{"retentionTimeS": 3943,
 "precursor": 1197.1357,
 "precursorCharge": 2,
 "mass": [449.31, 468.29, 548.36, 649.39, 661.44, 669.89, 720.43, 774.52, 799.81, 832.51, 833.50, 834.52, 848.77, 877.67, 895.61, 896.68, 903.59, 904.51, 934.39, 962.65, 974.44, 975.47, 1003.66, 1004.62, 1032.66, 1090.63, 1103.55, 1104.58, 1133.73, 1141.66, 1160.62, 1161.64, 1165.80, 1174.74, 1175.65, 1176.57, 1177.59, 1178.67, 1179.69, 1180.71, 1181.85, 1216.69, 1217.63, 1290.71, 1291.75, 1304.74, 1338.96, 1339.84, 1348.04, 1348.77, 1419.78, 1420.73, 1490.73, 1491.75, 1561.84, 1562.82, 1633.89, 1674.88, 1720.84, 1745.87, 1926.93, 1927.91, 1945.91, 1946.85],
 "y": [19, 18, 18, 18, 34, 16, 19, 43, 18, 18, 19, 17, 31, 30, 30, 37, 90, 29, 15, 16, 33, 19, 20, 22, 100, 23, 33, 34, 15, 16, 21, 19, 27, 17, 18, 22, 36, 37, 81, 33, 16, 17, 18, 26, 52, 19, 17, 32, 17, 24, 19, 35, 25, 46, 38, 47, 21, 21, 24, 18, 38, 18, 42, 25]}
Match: [TMTpro]-GSPQSAAAELSSGLLASAAASSR
Match confidence: confident
Intensity explained: 30%
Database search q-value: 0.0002
Protein: Forkhead box protein C1 (FOXC1, Q12948)
Organism: Homo sapiens
Peak assignments: 449.31 [b2]; 649.39 [y7]; 720.43 [y8]; 832.51 [b6]; 833.50 [y9]; 903.59 [b7]; 904.51 [b7 isotope]; 974.44 [b8]; 975.47 [b8 isotope]; 1003.66 [y11]; 1090.63 [y12]; 1103.55 [b9]; 1160.62 [y13-NH3]; 1161.64 [y13-NH3 isotope]; 1177.59 [y13]; 1216.69 [b10]; 1290.71 [y14]; 1419.78 [y15]; 1490.73 [y16]; 1561.84 [y17]

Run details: Material from Homo sapiens was analysed. HEK293T cells were subjected to Torin1 treatment or withdrawal of single amino acids, and newly synthesized proteins were labelled with azidohomoalanine, enriched on streptavidin and quantified by TMTpro 16plex. Experimental condition: strain: HEK293T; material: cultured cells; extract: AHA-labelled newly synthesized proteins, streptavidin enrichment. Proteolytic enzyme: trypsin. Spectra were recorded on Orbitrap Fusion Lumos using CID fragmentation. Low-resolution MS/MS; allow 0.5 m/z on fragment masses.